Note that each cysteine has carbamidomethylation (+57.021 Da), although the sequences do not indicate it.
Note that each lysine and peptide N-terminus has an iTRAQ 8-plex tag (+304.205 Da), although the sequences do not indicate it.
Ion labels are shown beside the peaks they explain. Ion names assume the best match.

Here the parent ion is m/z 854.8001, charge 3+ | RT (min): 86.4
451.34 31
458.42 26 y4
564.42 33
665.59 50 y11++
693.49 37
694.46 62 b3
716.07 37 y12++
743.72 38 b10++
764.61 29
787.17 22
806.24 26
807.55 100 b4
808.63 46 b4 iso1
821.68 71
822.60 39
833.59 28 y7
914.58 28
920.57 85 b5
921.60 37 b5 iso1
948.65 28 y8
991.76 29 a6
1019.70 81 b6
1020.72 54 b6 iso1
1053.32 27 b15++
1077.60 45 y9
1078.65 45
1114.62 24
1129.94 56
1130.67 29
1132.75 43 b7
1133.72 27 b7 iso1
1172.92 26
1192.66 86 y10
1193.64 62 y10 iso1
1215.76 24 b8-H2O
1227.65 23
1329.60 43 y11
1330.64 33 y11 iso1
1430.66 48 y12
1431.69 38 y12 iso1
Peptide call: NFQLLVITHDEDFVELLGR
Estimated confidence: 99%
Could also be: none found
PTMs: only the fixed ones | Chemical formula: C110[13C]7H184N29[15N]O34 | Monoisotopic mass: 2561.3796 Da | Precursor error: -0.5 ppm | Backbone bonds with an ion: 11 of 18 | Neutral mass: 2561.378 Da

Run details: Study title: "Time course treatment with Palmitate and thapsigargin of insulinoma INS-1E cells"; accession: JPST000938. Organism: Rattus rattus. Experimental condition: material: INS-1E insulinoma cells; strain: INS-1E. The proteins underwent trypsin digestion. These are CID spectra acquired on LTQ Orbitrap Velos. Fragment m/z values are accurate only to about 0.5.